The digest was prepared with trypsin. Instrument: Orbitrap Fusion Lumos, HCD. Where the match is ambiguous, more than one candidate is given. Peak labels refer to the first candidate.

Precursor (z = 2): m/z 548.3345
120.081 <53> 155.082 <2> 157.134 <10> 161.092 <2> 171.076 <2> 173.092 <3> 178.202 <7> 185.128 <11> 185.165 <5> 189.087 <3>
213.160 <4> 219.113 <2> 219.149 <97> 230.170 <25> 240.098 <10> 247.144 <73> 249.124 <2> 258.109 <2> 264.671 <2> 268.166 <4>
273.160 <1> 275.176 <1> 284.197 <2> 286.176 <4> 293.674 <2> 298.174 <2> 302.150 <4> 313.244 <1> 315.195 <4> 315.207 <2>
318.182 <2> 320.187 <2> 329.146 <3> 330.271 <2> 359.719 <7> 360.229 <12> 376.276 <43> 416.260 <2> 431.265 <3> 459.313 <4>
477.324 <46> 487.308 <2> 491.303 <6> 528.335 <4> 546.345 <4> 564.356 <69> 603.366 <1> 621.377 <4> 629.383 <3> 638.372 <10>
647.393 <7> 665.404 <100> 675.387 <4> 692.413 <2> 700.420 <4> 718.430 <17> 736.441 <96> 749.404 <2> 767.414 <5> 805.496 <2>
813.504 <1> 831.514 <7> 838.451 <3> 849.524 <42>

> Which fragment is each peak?
665.404: y4; 219.149: a2; 736.441: y5; 247.144: b2; 564.356: y3; 120.081: immonium F; 477.324: y2; 376.276: y1; 849.524: y6; 230.170: cleaved tag; 718.430: y5-18; 360.229: b3; 185.128: IA internal; 157.134: IA-28 internal; 831.514: y6-18; 359.719: y5-18^2+; 647.393: y4-18; 185.165: VI-28 internal; 546.345: y3-18; 286.176: IAT internal; 268.166: IAT-18 internal; 213.160: VI internal; 459.313: y2-18; 173.092: AT internal; 189.087: TS internal; 431.265: b4; 284.197: VIA internal; 171.076: TS-18 internal; 161.092: TS-28 internal; 155.082: AT-18 internal; 416.260: y6-18^2+

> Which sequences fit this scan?
FVIATSTK(+229.16), 0.99

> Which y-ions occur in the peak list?
y1, y2, y3, y4, y5 and y6.

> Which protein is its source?
Large ribosomal subunit protein eL6 (Rpl6, P47911), residues 201 to 208.